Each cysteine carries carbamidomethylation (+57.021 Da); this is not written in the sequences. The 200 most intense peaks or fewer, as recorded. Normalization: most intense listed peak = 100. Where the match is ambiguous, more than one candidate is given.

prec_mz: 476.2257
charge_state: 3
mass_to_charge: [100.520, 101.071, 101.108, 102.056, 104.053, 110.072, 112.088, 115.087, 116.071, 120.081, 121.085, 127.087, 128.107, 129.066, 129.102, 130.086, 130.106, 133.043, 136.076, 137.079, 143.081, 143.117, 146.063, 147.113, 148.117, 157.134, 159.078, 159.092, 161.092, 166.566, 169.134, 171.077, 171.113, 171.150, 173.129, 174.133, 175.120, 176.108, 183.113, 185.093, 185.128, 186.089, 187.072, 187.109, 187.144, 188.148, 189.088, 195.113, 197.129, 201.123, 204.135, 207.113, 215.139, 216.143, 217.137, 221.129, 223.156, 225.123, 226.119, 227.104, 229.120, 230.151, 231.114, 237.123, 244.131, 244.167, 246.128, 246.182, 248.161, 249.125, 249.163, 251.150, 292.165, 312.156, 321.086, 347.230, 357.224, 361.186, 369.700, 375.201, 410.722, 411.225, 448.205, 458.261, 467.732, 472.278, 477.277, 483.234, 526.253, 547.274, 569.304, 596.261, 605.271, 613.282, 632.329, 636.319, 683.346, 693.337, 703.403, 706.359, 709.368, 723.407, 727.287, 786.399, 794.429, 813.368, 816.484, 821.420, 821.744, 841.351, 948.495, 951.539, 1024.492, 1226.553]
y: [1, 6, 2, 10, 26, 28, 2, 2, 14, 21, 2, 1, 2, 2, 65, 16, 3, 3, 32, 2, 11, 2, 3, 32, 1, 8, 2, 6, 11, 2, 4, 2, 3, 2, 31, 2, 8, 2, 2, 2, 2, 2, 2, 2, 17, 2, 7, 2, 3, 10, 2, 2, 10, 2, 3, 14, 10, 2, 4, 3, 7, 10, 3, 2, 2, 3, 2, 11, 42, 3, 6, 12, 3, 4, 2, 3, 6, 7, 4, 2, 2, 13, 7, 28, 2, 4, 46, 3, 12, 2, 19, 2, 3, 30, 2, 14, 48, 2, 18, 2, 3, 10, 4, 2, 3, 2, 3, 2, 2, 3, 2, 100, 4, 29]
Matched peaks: y1 +K at 147.113, y2 +T at 248.161, y3 +Y at 411.225, y4 +D at 526.253, y5 +S at 613.282, y10 at 1226.553, b2 +SI at 201.123, b3 +R at 357.224, b5 +PD at 569.304, b6 +N at 683.346, y1-H2O at 129.102, y1-NH3 at 130.086, y2-H2O at 230.151, y2-NH3^2 at 116.071, y5-NH3 at 596.261, b2-H2O at 183.113, a2 at 173.129, RPDN internal at 483.234, K immonium at 101.108, M immonium at 104.053, R-NH3 immonium at 112.088, Y immonium at 136.076, y1-H2O 13C at 130.106, Y immonium 13C at 137.079, y1 13C at 148.117, a2 13C at 174.133, y2 13C at 249.163
Likeliest peptide: SIRPDNMSDYTK
Confidence: firm
PTMs: none
Monoisotopic mass: 1425.6558 Da
Precursor mass error: -0.4 ppm
Bond coverage: 9 of 11
Order not fixed by the main ion series: S1-I2, P4-D5

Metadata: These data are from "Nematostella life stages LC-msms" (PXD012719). Sample species: Nematostella vectensis. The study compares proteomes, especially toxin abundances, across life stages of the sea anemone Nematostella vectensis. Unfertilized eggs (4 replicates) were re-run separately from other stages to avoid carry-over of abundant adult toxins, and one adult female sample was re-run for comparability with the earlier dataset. Proteins were cut into peptides with trypsin. Data acquired on Q Exactive. Fragment m/z values are singly charged equivalents where a charge could be assigned, and as recorded otherwise.